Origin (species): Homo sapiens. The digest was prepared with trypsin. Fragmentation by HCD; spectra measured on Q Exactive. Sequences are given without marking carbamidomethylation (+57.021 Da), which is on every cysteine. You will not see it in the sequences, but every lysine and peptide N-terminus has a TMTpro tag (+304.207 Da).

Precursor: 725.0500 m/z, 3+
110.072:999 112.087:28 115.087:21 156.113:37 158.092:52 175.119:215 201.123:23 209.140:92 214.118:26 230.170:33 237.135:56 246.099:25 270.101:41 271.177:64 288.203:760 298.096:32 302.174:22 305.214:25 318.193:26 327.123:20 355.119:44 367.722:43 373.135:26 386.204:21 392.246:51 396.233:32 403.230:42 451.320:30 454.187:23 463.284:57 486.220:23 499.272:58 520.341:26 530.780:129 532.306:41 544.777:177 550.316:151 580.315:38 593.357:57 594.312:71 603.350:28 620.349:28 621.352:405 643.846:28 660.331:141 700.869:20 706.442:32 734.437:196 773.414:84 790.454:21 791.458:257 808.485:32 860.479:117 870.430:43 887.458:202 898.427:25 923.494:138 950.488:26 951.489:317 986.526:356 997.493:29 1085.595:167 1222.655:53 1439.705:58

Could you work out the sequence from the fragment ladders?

The precursor, m/z 725.0500 with charge state 3+, has neutral mass 2172.128 Da.

Start at 19.018 (water plus a proton) and follow the y series from the C-terminus:
y1 175.119: +156.101 = R
y2 288.203: +113.084 = L/I
y3 403.230: +115.027 = D
y(n) 660.331: +257.101 = a gap, perhaps A + W, or C(+57.02) + P, or E + Q
y(n) 773.414: +113.083 = L/I
y(n) 887.458: +114.044 = N
y(n) 986.526: +99.068 = V
y(n) 1085.595: +99.069 = V
y(n) 1222.655: +137.060 = H
y(n) 1439.705: +217.050 = a gap, perhaps C(+57.02) + G
From the last y ion to the whole peptide (MH+): 733.43 = an unread stretch

b series, N-terminal residue first, counted from a proton (1.007):
b1 392.246: +391.239 = S with the terminal +304.21
b2 463.284: +71.038 = A
b3 550.316: +87.032 = S
b4 621.352: +71.036 = A
b5 734.437: +113.085 = L/I
b6 791.458: +57.021 = G
b7 951.489: +160.031 = C(+57.02)

Together the steps give SASALGCHVVNL(257.101 Da)DLR, with each open stretch written as its mass. L stands for leucine or isoleucine, which have the same mass.

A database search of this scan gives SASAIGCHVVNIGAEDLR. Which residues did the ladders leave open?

Gap 257.101 -> GAE (257.101)
Calculated mass 2172.128 Da; observed 2172.128 Da.

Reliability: near certain, 99%
Explained peaks:
| m/z | ion |
|---|---|
| 110.072 | imm H |
| 112.087 | imm R-17 |
| 158.092 | y1-17 |
| 175.119 | y1 |
| 209.140 | internal HV-28 |
| 214.118 | internal VN |
| 237.135 | internal HV |
| 270.101 | internal CH-28 |
| 271.177 | y2-17 |
| 288.203 | y2 |
| 298.096 | internal CH |
| 305.214 | whole tag |
| 355.119 | internal GCH |
| 373.135 | internal GAED |
| 386.204 | y3-17 |
| 392.246 | b1 |
| 403.230 | y3 |
| 454.187 | internal GCHV |
| 463.284 | b2 |
| 532.306 | b3-18 |
| 544.777 | b8^2 |
| 550.316 | b3 |
| 593.357 | a4 |
| 594.312 | b9^2 |
| 621.352 | b4 |
| 643.846 | b10^2 |
| 660.331 | y6 |
| 700.869 | b11^2 |
| 706.442 | a5 |
| 734.437 | b5 |
| 773.414 | y7 |
| 791.458 | b6 |
| 870.430 | y8-17 |
| 887.458 | y8 |
| 923.494 | a7 |
| 951.489 | b7 |
| 986.526 | y9 |
| 1085.595 | y10 |
| 1222.655 | y11 |
| 1439.705 | y13 |